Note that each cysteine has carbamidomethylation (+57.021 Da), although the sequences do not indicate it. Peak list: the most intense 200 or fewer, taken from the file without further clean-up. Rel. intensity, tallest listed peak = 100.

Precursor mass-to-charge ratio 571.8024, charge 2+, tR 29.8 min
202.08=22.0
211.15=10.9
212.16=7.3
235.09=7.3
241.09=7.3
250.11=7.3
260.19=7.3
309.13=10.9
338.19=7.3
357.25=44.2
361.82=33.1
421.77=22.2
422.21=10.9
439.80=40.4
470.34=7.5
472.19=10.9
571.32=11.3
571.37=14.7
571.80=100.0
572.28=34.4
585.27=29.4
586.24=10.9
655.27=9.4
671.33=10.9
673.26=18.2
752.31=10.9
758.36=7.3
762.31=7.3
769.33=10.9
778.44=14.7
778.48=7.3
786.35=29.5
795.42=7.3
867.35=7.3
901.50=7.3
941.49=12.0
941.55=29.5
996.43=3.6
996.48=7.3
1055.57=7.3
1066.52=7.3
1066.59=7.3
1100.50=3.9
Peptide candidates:
1. SNYGHNIPLK [firm]
Molecular formula: C51H79N15O15 | Calculated mass: 1141.5880 Da | Mass error: +2.0 ppm | Intensity explained: 42% | Bonds covered: 7 of 9 | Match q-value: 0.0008 | Neutral mass: 1141.590 Da | Residues whose order the peaks leave open: G4-N6
Marked peaks: b_2 202.08; y_2 260.19; y_3 357.25; int. GHNI 422.21; y_4 470.34; precursor^2 571.80; b_6-H2O 655.27; b_6 673.26; b_7-NH3 769.33; y_7 778.44; b_7 786.35; b_9 996.48; y_9 1055.57

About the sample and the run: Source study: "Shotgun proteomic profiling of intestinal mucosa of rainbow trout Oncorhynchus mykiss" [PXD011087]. The origin of the sample is Oncorhynchus mykiss. Protease used: trypsin. Instrument used: TripleTOF 5600.